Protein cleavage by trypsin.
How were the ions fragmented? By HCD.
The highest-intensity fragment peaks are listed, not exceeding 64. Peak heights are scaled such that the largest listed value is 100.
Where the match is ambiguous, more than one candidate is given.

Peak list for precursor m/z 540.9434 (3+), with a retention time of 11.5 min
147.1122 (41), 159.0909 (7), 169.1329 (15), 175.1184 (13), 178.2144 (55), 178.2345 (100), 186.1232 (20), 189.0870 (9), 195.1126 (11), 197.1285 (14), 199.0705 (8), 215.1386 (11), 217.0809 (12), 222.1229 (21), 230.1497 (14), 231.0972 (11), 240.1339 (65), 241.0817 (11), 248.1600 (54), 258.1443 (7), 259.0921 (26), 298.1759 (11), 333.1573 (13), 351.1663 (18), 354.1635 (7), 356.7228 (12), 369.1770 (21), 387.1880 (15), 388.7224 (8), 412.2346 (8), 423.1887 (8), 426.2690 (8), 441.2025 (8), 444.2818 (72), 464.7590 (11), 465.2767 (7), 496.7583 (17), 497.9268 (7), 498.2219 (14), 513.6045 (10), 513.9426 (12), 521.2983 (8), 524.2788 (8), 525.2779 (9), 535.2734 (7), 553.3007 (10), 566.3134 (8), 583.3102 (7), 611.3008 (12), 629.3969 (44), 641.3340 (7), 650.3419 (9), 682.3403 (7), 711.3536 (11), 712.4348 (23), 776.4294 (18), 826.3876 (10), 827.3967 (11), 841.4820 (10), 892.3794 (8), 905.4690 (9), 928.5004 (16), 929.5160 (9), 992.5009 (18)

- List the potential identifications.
  EKEELSEM(ox)GKPVTK - confident

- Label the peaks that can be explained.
  y1 at 147.1122 | internal PV-CO at 169.1329 | internal GK at 186.1232 | internal SE-CO at 189.0870 | internal PV at 197.1285 | internal SE-H2O at 199.0705 | internal SE at 217.0809 | a2 at 230.1497 | internal EE-CO at 231.0972 | b2-H2O at 240.1339 | internal EE-H2O at 241.0817 | y2 at 248.1600 | b2 at 258.1443 | internal EE at 259.0921 | internal PVT at 298.1759 | internal M(ox)GK at 333.1573 | y7-CH4SO^2+ at 356.7228 | b3-H2O at 369.1770 | b3 at 387.1880 | y7^2+ at 388.7224 | y4-H2O at 426.2690 | y4 at 444.2818 | y9-CH4SO^2+ at 464.7590 | y9^2+ at 496.7583 | y13^3+ at 497.9268 | b4-H2O at 498.2219 | y10-CH4SO^2+ at 521.2983 | p-NH3^3+ at 535.2734 | y10^2+ at 553.3007 | b5-H2O at 611.3008 | y6 at 629.3969 | y12-CH4SO^2+ at 650.3419 | y12^2+ at 682.3403 | y7-CH4SO at 712.4348 | y7 at 776.4294 | y8-CH4SO at 841.4820 | y8 at 905.4690 | y9 at 992.5009